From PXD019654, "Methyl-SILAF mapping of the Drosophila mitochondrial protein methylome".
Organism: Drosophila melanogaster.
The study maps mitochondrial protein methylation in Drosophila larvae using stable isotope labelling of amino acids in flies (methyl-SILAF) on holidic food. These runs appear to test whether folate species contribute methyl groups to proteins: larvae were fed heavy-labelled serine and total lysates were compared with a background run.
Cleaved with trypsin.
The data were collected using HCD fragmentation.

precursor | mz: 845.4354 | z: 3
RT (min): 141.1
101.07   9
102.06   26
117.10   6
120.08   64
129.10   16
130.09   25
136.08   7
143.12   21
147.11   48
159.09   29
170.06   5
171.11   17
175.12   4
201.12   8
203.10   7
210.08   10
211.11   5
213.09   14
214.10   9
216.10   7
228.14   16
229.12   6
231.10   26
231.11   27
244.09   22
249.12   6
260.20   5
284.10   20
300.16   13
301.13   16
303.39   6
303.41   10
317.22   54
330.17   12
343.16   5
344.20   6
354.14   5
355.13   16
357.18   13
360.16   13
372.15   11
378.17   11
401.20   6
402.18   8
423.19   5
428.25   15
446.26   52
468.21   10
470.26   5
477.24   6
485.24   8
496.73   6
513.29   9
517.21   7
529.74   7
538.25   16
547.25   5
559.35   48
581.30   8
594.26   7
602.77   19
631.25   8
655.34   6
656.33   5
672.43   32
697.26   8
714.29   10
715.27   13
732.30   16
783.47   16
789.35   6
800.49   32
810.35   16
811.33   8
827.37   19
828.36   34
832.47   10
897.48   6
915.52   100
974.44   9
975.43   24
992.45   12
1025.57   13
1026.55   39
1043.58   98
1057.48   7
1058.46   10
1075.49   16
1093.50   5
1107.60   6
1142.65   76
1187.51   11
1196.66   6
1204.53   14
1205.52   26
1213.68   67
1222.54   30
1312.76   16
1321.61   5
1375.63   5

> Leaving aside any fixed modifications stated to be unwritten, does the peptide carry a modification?
Modifications to report: none.

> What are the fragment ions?
147.11 (y1 +K); 260.20 (y2 +L); 317.22 (y3 +G); 446.26 (y4 +E); 559.35 (y5 +L); 672.43 (y6 +L); 800.49 (y7 +Q); 915.52 (y8 +D); 1043.58 (y9 +Q); 1142.65 (y10 +V); 1213.68 (y11 +A); 1312.76 (y12 +V); 301.13 (b2 +WN); 402.18 (b3 +T); 517.21 (b4 +D); 631.25 (b5 +N); 732.30 (b6 +T); 992.45 (b8 +LF); 1093.50 (b9 +T); 1222.54 (b10 +E); 1321.61 (b11 +V); 129.10 (y1-H2O); 130.09 (y1-NH3); 428.25 (y4-H2O); 783.47 (y7-NH3); 1025.57 (y9-H2O); 1026.55 (y9-NH3); 513.29 (y9-H2O^2); 1196.66 (y11-NH3); 284.10 (b2-NH3); 714.29 (b6-H2O); 715.27 (b6-NH3); 827.37 (b7-H2O); 828.36 (b7-NH3); 974.44 (b8-H2O); 975.43 (b8-NH3); 1075.49 (b9-H2O); 1204.53 (b10-H2O); 1205.52 (b10-NH3); 1375.63 (b12-NH3); 143.12 (internal-VA-CO); 171.11 (internal-VA); 201.12 (internal-EV-CO); 203.10 (internal-TE-CO); 211.11 (internal-EV-H2O); 213.09 (internal-TE-H2O); 216.10 (internal-NT); 228.14 (internal-VQ); 229.12 (internal-EV); 231.10 (internal-TE); 231.11 (internal-FT-H2O); 244.09 (internal-QD); 249.12 (internal-FT); 300.16 (internal-EVA); 330.17 (internal-TEV); 343.16 (internal-VQD); 357.18 (internal-DQL); 360.16 (internal-FTE-H2O); 372.15 (internal-QDQ); 378.17 (internal-FTE); 401.20 (internal-TEVA); 470.26 (internal-DQLL); 477.24 (internal-FTEV); 485.24 (internal-QDQL); 101.07 (Q immonium); 102.06 (E immonium); 120.08 (F immonium); 159.09 (W immonium)

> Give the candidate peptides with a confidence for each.
WNTDNTLFTEVAVQDQLLEGLK, near certain, 99%

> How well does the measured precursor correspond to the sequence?
The calculated value is m/z 845.4306, and the resulting error is +5.7 ppm.

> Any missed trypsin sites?
No site was missed.